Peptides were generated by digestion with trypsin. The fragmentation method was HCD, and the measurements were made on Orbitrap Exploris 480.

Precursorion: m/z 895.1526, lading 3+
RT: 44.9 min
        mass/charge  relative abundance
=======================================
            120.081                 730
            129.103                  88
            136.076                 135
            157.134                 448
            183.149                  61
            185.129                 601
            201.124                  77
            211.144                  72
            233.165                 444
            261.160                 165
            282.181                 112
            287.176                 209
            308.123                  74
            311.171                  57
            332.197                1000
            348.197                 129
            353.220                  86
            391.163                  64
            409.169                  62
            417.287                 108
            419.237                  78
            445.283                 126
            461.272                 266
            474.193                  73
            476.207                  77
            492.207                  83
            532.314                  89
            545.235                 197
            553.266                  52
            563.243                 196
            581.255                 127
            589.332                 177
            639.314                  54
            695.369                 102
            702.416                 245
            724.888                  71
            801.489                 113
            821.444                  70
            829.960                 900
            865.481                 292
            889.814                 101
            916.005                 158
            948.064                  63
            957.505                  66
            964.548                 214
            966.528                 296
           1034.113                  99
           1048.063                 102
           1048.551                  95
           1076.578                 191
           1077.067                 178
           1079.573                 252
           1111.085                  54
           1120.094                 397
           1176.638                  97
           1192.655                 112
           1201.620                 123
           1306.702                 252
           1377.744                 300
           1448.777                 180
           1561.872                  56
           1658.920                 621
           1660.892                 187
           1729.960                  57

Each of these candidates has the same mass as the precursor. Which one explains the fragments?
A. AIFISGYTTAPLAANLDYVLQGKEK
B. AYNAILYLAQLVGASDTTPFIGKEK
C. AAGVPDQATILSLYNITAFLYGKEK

A: AIFISGYTTAPLAANLDYVLQGKEK. b and y ions matched to peaks: 26 for A, 2 for B and 3 for C.

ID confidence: firm
Explained peaks:
imm(F) 120.081
y1-H2O+ 129.103
imm(Y) 136.076
a2+ 157.134
PL-CO internal 183.149
b2+ 185.129
IS internal 201.124
PL internal 211.144
IF-CO internal 233.165
IF internal 261.160
APL internal 282.181
SGY internal 308.123
b3+ 332.197
APLA internal 353.220
a4+ 417.287
b4+ 445.283
y4+ 461.272
b5+ 532.314
b6+ 589.332
y6+ 702.416
y13++ 724.888
y7+ 801.489
y15-NH3++ 821.444
y15++ 829.960
y16++ 865.481
y17++ 916.005
y8+ 964.548
y18++ 966.528
y19++ 1048.063
y20++ 1076.578
y9+ 1079.573
y21-H2O++ 1111.085
y21++ 1120.094
y22++ 1176.638
y10+ 1192.655
b13+ 1306.702
b14+ 1377.744
y13+ 1448.777
y14+ 1561.872
y15+ 1658.920
y16+ 1729.960